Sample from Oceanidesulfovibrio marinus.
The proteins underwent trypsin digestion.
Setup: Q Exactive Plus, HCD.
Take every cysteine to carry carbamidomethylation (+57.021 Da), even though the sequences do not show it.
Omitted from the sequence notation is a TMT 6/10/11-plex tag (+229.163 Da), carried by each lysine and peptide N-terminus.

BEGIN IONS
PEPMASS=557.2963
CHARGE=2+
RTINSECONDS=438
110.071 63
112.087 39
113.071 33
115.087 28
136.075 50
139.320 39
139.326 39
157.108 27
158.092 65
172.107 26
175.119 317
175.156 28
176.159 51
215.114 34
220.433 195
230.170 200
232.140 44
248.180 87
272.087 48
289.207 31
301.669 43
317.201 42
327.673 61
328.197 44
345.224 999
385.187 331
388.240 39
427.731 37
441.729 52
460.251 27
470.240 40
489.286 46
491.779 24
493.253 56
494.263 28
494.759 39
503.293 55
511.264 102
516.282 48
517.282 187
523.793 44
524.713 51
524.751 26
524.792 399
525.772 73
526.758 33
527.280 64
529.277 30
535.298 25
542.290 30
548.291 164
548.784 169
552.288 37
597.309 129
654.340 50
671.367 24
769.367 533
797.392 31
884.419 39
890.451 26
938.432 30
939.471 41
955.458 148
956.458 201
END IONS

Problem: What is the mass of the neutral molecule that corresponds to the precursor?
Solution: The m/z less the proton mass (1.00728), all multiplied by 2, is 1112.578 Da.

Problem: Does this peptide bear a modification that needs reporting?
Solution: The answer is no.

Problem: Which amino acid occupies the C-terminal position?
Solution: That is arginine (R).

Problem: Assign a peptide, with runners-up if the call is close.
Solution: SAEHDLGR (confidence 99%)

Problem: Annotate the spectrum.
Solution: 110.071 imm(H) | 112.087 imm(R-17) | 157.108 y1-18 | 158.092 y1-17 | 175.119 y1 | 215.114 y2-17 | 230.170 tag ion | 232.140 y2 | 289.207 a1 | 317.201 b1 | 327.673 b4(2+) | 328.197 y3-17 | 345.224 y3 | 385.187 b5(2+) | 388.240 b2 | 441.729 b6(2+) | 460.251 y4 | 470.240 b7(2+) | 489.286 a3 | 517.282 b3 | 548.291 precursor-18(2+) | 548.784 precursor-17(2+) | 597.309 y5 | 654.340 b4 | 769.367 b5 | 797.392 y7 | 939.471 b7

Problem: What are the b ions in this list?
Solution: b1, b2, b3, b4, b5, b6 and b7.